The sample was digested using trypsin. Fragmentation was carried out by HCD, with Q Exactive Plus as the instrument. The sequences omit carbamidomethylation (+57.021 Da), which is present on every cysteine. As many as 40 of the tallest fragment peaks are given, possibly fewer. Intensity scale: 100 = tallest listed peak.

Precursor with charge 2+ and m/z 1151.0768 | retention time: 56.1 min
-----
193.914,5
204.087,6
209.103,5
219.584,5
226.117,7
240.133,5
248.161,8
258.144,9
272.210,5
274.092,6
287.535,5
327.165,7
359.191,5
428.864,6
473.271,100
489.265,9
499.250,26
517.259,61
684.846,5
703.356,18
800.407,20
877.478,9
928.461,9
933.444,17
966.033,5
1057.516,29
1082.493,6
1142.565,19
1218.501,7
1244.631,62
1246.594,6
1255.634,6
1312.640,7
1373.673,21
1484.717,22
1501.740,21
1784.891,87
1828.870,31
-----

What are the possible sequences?
KETSAPSVQEPTLTETEPQTK 99%

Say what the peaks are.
[(473.27, "y4"), (1784.89, "y16"), (1244.63, "y11"), (517.26, "b5"), (1828.87, "b17"), (1057.52, "b10"), (499.25, "b5-H2O"), (1484.72, "y13-NH3"), (1373.67, "y12"), (1501.74, "y13"), (800.41, "b8"), (1142.57, "p-NH3++"), (703.36, "y6"), (933.44, "y8"), (928.46, "b9"), (258.14, "b2"), (489.27, "a5"), (248.16, "y2"), (226.12, "int(PQ)"), (327.17, "int(PQT)"), (1255.63, "b12"), (359.19, "b3"), (240.13, "b2-H2O"), (684.85, "b13++")]

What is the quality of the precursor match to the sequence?
Calculated m/z 1151.0765 implies an error of +0.3 ppm.

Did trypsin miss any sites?
The peptide has 1, after K1.